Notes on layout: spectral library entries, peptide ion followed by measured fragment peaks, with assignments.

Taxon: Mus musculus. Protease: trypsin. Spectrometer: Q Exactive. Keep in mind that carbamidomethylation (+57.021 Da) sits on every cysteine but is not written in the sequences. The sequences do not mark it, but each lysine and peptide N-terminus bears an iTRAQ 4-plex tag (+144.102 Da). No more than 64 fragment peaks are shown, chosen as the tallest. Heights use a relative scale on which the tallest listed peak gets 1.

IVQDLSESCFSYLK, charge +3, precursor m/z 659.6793
x=102.055 y=0.117 [imm. E]
x=110.071 y=0.701
x=120.081 y=0.525 [imm. F]
x=133.043 y=0.132 [imm. C(cam)]
x=136.076 y=0.409 [imm. Y]
x=145.108 y=0.343 [cleaved tag]
x=175.119 y=0.231
x=178.211 y=0.076
x=183.149 y=0.089
x=199.071 y=0.096 [internal SE-H2O]
x=201.123 y=0.069 [internal LS]
x=217.082 y=0.109 [internal SE]
x=223.108 y=0.089
x=230.198 y=0.117 [a(1)]
x=248.069 y=0.078 [internal SC]
x=249.159 y=0.066
x=258.192 y=0.269 [b(1)]
x=280.111 y=0.086
x=286.103 y=0.068
x=291.214 y=1.000 [y(1)]
x=345.189 y=0.070
x=357.262 y=0.141 [b(2)]
x=362.251 y=0.131
x=371.277 y=0.092
x=390.282 y=0.174
x=404.198 y=0.182
x=404.298 y=0.605 [y(2)]
x=444.257 y=0.081
x=454.277 y=0.101
x=468.719 y=0.162
x=485.319 y=0.220 [b(3)]
x=501.317 y=0.082
x=528.258 y=0.066
x=542.757 y=0.096
x=548.318 y=0.071
x=567.363 y=0.380 [y(3)]
x=571.274 y=0.076
x=573.301 y=0.229
x=583.773 y=0.152
x=592.777 y=0.079
x=600.347 y=0.865 [b(4)]
x=654.395 y=0.496 [y(4)]
x=654.466 y=0.085
x=686.384 y=0.249
x=696.404 y=0.122 [b(5)-NH3]
x=713.432 y=0.372 [b(5)]
x=782.455 y=0.270 [b(6)-H2O]
x=800.466 y=0.170 [b(6)]
x=801.463 y=0.258 [y(5)]
x=807.389 y=0.074
x=813.494 y=0.073
x=817.443 y=0.110
x=843.475 y=0.186
x=846.973 y=0.075
x=911.498 y=0.103 [b(7)-H2O]
x=928.506 y=0.080
x=929.508 y=0.119 [b(7)]
x=946.484 y=0.152
x=961.498 y=0.080 [y(6)]
x=977.422 y=0.100
x=1059.566 y=0.179
x=1060.575 y=0.215
x=1172.651 y=0.155
x=1173.656 y=0.250
Match probability: 99%

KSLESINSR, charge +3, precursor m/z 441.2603
x=102.055 y=0.043 [imm. E]
x=110.071 y=0.099
x=112.087 y=0.051 [imm. R-NH3]
x=136.076 y=0.075
x=145.109 y=0.227 [cleaved tag]
x=158.093 y=0.134 [y(1)-NH3]
x=163.119 y=0.040
x=173.129 y=0.179 [internal SL-CO]
x=175.119 y=0.337 [y(1)]
x=195.159 y=0.443
x=201.124 y=0.080 [internal SL]
x=202.082 y=0.069 [internal NS]
x=209.156 y=0.243 [b(1)²⁺]
x=228.182 y=0.105
x=238.675 y=0.469
x=243.667 y=0.063 [b(2)-H2O²⁺]
x=245.124 y=0.104 [y(2)-NH3]
x=252.182 y=0.053
x=252.673 y=0.320 [b(2)²⁺]
x=262.151 y=0.125 [y(2)]
x=280.212 y=0.112
x=286.212 y=0.052
x=291.215 y=0.212
x=294.211 y=0.084
x=294.717 y=0.065
x=295.217 y=1.000
x=308.723 y=0.039
x=309.215 y=0.216 [b(3)²⁺]
x=315.166 y=0.036 [internal SIN]
x=341.157 y=0.054
x=342.140 y=0.105
x=348.237 y=0.100
x=359.167 y=0.195 [y(3)-NH3]
x=359.739 y=0.157
x=373.736 y=0.336 [b(4)²⁺]
x=376.194 y=0.277 [y(3)]
x=388.231 y=0.039
x=403.255 y=0.083
x=405.257 y=0.045
x=408.247 y=0.147 [b(5)-H2O²⁺]
x=417.252 y=0.267 [b(5)²⁺]
x=435.257 y=0.082 [precursor-H2O³⁺]
x=445.325 y=0.040
x=486.328 y=0.043 [b(2)-H2O]
x=489.278 y=0.175 [y(4)]
x=504.335 y=0.048 [b(2)]
x=558.300 y=0.043 [y(5)-H2O]
x=576.310 y=0.571 [y(5)]
x=580.331 y=0.038
x=589.338 y=0.156
x=589.425 y=0.050 [a(3)]
x=602.364 y=0.044
x=617.423 y=0.043 [b(3)]
x=687.342 y=0.146 [y(6)-H2O]
x=705.353 y=0.397 [y(6)]
x=736.422 y=0.065
x=737.399 y=0.050
x=738.376 y=0.055
x=746.466 y=0.064 [b(4)]
x=815.487 y=0.097 [b(5)-H2O]
x=818.438 y=0.073 [y(7)]
x=833.498 y=0.058 [b(5)]
x=905.469 y=0.165 [y(8)]
x=1033.564 y=0.094
Match probability: 99%